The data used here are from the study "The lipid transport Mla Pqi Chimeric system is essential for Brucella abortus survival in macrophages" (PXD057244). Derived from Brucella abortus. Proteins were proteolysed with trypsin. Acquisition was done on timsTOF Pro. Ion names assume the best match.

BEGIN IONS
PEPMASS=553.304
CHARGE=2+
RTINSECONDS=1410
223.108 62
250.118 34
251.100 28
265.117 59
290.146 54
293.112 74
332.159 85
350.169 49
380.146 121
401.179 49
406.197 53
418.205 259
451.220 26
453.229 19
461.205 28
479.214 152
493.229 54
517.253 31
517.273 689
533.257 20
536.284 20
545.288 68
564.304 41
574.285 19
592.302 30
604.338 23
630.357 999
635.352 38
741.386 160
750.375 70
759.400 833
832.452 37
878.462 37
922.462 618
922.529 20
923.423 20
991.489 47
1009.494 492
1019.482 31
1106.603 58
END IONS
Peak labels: 290.15 -> y2 +DR; 536.28 -> y4 +VF; 635.35 -> y5 +V; 750.38 -> y6 +D
Proposed sequence: AGVKDVVFDR, 90%
Modifications: none
Elemental formula: C49H80N14O15
Share of listed intensity explained: 3%
Bonds covered: 4 of 9
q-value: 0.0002
Species: Brucella abortus
Order taken from the database: A1-K4, V7-F8, D9-R10